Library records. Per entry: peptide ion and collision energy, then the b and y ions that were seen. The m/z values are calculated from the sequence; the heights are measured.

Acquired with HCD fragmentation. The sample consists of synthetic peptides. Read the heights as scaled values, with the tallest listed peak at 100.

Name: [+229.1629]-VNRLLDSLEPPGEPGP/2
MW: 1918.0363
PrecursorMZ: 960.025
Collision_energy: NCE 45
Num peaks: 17
116.071 48 y1
173.092 100 y2
270.145 69 y3
329.239 18 b1
443.282 12 b2
553.262 6 y6
570.851 5 b8^2
599.383 12 b3
635.372 8 b9^2
650.314 9 y7
683.898 5 b10^2
712.467 3 b4
825.551 7 b5
940.578 56 b6
1027.610 9 b7
1140.694 5 b8
1269.736 8 b9

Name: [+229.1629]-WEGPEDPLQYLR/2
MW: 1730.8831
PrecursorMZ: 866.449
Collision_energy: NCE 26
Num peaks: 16
175.119 6 y1
416.250 8 b1
451.266 2 y3
545.292 16 b2
602.314 4 b3
789.462 100 y6
828.409 5 b5
904.489 4 y7
943.436 90 b6
1130.584 3 y9
1153.573 2 b8
1187.605 11 y10
1281.631 2 b9
1316.648 5 y11
1444.695 1 b10
1557.779 2 b11

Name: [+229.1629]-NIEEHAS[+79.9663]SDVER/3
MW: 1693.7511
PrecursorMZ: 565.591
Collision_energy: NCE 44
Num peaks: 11
175.119 100 y1
304.162 9 y2
344.213 70 b1
403.230 57 y3
426.724 28 b5^2
457.297 57 b2
462.243 3 b6^2
518.257 7 y4
586.340 94 b3
605.289 15 y5
715.382 95 b4